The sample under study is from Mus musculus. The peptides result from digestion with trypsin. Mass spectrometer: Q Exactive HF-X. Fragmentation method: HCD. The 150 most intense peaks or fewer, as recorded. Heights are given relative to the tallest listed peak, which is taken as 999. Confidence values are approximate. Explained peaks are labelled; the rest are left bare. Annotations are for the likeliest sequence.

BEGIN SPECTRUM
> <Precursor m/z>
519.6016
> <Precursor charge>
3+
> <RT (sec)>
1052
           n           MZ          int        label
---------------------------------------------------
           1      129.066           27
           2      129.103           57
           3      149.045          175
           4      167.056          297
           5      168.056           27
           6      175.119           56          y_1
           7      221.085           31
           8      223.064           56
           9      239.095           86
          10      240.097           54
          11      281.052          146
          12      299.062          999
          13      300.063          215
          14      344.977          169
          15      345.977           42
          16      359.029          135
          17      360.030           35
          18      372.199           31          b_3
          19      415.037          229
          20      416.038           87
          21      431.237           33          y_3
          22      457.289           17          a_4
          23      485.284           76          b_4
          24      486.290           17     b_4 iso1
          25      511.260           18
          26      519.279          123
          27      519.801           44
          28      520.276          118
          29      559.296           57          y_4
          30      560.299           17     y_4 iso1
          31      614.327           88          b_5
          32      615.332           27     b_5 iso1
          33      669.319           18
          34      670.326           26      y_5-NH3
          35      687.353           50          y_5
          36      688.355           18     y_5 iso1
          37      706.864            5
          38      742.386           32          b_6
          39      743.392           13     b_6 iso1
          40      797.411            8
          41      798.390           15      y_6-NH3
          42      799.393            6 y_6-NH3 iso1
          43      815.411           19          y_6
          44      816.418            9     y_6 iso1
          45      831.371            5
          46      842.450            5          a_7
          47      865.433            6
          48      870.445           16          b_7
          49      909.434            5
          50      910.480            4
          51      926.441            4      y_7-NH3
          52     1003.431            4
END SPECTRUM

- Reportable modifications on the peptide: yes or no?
  No modification to report.

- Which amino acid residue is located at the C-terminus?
  Arginine, i.e. R.

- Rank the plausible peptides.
  RQSLEQQQQQQR
Probability: 99%